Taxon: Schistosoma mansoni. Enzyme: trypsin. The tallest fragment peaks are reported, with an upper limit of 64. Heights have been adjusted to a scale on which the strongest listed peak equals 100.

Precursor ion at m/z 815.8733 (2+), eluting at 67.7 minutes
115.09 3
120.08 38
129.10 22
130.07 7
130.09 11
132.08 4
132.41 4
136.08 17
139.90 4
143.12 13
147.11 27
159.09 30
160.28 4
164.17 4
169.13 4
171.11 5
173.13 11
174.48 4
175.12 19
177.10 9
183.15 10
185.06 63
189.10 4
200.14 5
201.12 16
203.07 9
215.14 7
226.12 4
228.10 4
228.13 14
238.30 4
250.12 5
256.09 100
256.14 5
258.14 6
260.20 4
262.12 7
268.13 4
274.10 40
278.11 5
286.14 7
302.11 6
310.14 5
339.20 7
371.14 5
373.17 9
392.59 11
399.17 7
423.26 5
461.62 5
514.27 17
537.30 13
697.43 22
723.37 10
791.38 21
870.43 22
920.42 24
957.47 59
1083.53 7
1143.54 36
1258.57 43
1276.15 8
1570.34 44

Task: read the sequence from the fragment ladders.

For the precursor at m/z 815.8733 in charge state 2+, the neutral mass is 1629.732 Da.

The y ions, taken from the C-terminus, build up from water plus a proton (19.018):
y1 147.11: +128.09 = K
y2 260.20: +113.09 = L/I
y3 423.26: +163.06 = Y
y4 537.30: +114.04 = N
y? 723.37: +186.07 = maybe W, or A + D, or E + G; order not shown
y? 870.43: +147.06 = F
y? 957.47: +87.04 = S
y? 1143.54: +186.07 = W
y? 1258.57: +115.03 = D
Step from the final y ion to the whole peptide (MH+): 372.17 = a gap consistent with W + W

b ions read from the N-terminal end; the starting point is a proton (1.007):
b2 203.07: +202.06 = maybe A + M, or D + S; order not shown
b3 274.10: +71.03 = A
b4 373.17: +99.07 = V

Result: <gap 202.06>AVDWSF<gap 186.07>NYLK, incomplete where a mass is shown. L stands for leucine or isoleucine, which have the same mass.

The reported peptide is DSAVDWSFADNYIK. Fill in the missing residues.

202.06 Da is DS, whose residues add up to 202.059.
186.07 Da is AD, whose residues add up to 186.064.
Its calculated mass is 1629.731 Da, and the precursor gives 1629.732.

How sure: firm
Fragment annotation: 147.11 (y1 +K) | 260.20 (y2 +I) | 423.26 (y3 +Y) | 537.30 (y4 +N) | 723.37 (y6 +AD) | 870.43 (y7 +F) | 957.47 (y8 +S) | 1143.54 (y9 +W) | 1258.57 (y10 +D) | 203.07 (b2 +DS) | 274.10 (b3 +A) | 373.17 (b4 +V) | 129.10 (y1-18) | 130.09 (y1-17) | 185.06 (b2-18) | 256.09 (b3-18) | 143.12 (internal-AV-28) | 171.11 (internal-AV) | 250.12 (internal-NY-28) | 258.14 (internal-SAV) | 278.11 (internal-NY) | 286.14 (internal-AVD) | 302.11 (internal-DW) | 120.08 (immonium F) | 136.08 (immonium Y) | 159.09 (immonium W)